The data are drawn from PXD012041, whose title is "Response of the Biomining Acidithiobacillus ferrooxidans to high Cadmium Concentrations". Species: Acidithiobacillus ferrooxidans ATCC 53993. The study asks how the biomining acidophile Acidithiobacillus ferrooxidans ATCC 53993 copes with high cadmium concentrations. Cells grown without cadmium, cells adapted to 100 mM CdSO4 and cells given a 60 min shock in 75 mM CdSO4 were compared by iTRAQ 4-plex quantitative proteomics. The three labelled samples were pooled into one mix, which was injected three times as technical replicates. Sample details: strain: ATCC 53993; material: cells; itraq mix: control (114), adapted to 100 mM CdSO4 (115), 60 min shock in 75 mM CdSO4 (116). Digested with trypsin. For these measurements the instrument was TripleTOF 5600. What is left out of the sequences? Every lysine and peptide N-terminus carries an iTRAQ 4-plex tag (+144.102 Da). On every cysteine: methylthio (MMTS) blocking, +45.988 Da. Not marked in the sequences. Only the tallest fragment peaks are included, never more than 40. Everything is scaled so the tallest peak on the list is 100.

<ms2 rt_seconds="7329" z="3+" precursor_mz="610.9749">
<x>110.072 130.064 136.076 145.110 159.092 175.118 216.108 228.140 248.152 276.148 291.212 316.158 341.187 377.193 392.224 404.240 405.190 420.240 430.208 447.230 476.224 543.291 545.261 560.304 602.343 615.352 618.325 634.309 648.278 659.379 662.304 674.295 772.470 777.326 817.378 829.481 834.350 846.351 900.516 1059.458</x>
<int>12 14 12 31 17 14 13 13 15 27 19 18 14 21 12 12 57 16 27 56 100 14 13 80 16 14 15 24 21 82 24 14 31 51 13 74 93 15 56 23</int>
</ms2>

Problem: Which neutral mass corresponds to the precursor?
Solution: That works out to 1829.903 Da: (m/z − 1.00728) × 3.

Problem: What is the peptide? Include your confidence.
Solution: {"MEAWDGPAGLVLNTGR": "99%"}

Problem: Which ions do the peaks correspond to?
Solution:
| m/z | ion |
|---|---|
| 159.09 | imm. W |
| 175.12 | y1 |
| 248.15 | a1 |
| 276.15 | b1 |
| 316.16 | y3-NH3 |
| 377.19 | a2 |
| 405.19 | b2 |
| 430.21 | y4-NH3 |
| 447.23 | y4 |
| 476.22 | b3 |
| 543.29 | y5-NH3 |
| 560.30 | y5 |
| 634.31 | a4 |
| 659.38 | y6 |
| 662.30 | b4 |
| 772.47 | y7 |
| 777.33 | b5 |
| 829.48 | y8 |
| 834.35 | b6 |
| 900.52 | y9 |
| 1059.46 | b9 |

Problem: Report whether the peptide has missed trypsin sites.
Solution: There are none.